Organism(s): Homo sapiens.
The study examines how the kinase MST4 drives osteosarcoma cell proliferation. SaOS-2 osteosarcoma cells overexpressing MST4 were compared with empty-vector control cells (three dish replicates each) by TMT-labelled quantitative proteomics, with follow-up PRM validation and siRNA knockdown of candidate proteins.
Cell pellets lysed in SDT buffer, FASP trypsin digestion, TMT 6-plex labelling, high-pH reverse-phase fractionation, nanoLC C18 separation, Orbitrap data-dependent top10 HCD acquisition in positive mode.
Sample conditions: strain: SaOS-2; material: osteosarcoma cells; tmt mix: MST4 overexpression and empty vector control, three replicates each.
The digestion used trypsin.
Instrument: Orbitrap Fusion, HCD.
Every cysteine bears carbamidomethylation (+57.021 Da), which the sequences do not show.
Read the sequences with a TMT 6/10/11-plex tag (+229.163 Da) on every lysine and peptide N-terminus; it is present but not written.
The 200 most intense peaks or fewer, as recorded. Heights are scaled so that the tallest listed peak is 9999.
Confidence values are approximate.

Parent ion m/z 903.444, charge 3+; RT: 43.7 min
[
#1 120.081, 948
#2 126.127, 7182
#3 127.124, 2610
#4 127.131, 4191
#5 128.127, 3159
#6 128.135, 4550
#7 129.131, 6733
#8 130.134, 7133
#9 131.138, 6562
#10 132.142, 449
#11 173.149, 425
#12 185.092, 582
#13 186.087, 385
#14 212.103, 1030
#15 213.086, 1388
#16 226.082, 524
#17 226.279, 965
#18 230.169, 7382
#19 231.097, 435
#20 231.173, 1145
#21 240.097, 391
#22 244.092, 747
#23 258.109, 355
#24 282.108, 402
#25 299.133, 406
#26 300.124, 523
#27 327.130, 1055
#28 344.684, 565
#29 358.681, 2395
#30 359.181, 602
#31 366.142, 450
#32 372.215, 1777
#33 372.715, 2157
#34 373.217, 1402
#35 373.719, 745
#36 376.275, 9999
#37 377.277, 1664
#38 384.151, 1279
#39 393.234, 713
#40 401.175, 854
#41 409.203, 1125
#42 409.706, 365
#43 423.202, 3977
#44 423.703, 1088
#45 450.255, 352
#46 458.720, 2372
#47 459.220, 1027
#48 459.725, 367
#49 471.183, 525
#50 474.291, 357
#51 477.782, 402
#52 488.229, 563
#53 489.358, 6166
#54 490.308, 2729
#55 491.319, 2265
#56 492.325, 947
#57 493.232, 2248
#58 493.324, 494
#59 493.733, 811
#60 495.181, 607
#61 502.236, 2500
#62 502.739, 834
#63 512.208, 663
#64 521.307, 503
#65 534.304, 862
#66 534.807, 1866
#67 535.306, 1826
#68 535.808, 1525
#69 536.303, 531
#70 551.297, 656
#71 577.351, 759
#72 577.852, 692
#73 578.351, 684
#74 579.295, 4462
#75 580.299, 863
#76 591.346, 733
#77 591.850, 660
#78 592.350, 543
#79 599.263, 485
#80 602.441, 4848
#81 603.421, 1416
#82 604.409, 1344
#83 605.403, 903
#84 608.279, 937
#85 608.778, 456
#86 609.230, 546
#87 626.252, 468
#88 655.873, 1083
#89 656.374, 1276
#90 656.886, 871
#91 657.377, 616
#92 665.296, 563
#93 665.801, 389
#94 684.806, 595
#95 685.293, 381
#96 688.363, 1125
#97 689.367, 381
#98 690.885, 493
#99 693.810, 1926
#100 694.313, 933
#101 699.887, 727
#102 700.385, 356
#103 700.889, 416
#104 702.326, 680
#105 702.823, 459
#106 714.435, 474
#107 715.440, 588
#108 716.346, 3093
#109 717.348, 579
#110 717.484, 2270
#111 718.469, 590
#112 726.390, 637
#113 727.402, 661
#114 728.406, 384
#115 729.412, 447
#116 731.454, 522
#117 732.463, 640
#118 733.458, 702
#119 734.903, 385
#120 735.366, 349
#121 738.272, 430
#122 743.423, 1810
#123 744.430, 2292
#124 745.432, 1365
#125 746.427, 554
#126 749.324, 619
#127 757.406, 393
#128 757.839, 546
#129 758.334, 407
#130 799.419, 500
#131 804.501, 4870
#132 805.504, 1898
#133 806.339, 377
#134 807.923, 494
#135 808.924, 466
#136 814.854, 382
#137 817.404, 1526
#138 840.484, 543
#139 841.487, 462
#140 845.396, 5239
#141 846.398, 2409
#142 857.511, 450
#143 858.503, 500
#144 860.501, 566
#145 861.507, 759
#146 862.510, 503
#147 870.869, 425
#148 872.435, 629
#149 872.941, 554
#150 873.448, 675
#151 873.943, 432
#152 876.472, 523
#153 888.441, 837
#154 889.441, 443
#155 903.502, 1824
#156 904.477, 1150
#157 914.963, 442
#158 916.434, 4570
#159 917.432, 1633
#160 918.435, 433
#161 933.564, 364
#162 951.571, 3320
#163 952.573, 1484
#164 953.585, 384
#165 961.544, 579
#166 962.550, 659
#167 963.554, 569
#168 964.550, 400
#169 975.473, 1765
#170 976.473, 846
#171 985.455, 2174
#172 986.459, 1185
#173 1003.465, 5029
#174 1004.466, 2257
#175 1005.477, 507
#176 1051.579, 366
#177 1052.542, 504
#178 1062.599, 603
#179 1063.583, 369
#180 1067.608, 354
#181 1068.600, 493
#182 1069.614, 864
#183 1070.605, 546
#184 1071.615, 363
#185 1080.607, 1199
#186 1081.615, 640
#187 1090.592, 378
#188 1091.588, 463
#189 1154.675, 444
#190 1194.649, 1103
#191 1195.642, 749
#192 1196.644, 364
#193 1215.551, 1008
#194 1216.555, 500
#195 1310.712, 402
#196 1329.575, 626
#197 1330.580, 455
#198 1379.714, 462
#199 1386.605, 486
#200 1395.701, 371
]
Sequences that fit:
  YGEHEASPDNGQNEFSDIIK 0.99
Mods: only the fixed ones
Theoretical neutral mass: 2707.3131 Da
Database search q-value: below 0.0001
Protein match: Utrophin (UTRN, P46939)
Residues: 4-23
Taxon: Homo sapiens
What each peak is:
120.081,immonium F
126.127,reporter
127.124,reporter
127.131,reporter
128.127,reporter
128.135,reporter
129.131,reporter
130.134,reporter
131.138,reporter
132.142,reporter isotope
185.092,int SP
186.087,int GQ
213.086,int PD
226.082,int NE-H2O
230.169,cleaved tag
231.173,cleaved tag isotope
244.092,int NE
327.130,int PDN
358.681,b4++
359.181,b4++ isotope
376.275,y1
377.277,y1 isotope
384.151,int PDNG
393.234,b1
423.202,b5++
423.703,b5++ isotope
450.255,b2
458.720,b6++
459.220,b6++ isotope
459.725,b6++ 2nd isotope
489.358,y2
493.232,b7-H2O++
493.733,b7-H2O++ isotope
502.236,b7++
502.739,b7++ isotope
512.208,int PDNGQ
551.297,a3
579.295,b3
580.299,b3 isotope
599.263,b9-H2O++
602.441,y3
608.279,b9++
608.778,b9++ isotope
626.252,int PDNGQN
665.296,b10++
665.801,b10++ isotope
684.806,b11-H2O++
685.293,b11-NH3++
688.363,a4
689.367,a4 isotope
693.810,b11++
694.313,b11++ isotope
716.346,b4
717.348,b4 isotope
749.324,b12-NH3++
757.839,b12++
758.334,b12++ isotope
804.501,y5
805.504,y5 isotope
806.339,b13-NH3++
814.854,b13++
817.404,a5
845.396,b5
846.398,b5 isotope
870.869,b14-NH3++
888.441,y14-NH3++
916.434,b6
917.432,b6 isotope
918.435,b6 2nd isotope
933.564,y6-H2O
951.571,y6
952.573,y6 isotope
953.585,y6 2nd isotope
975.473,a7
976.473,a7 isotope
985.455,b7-H2O
986.459,b7-H2O isotope
1003.465,b7
1004.466,b7 isotope
1005.477,b7 2nd isotope
1062.599,y7-H2O
1063.583,y7-NH3
1080.607,y7
1081.615,y7 isotope
1194.649,y8
1195.642,y8 isotope
1196.644,y8 2nd isotope
1215.551,b9
1216.555,b9 isotope
1329.575,b10
1330.580,b10 isotope
1386.605,b11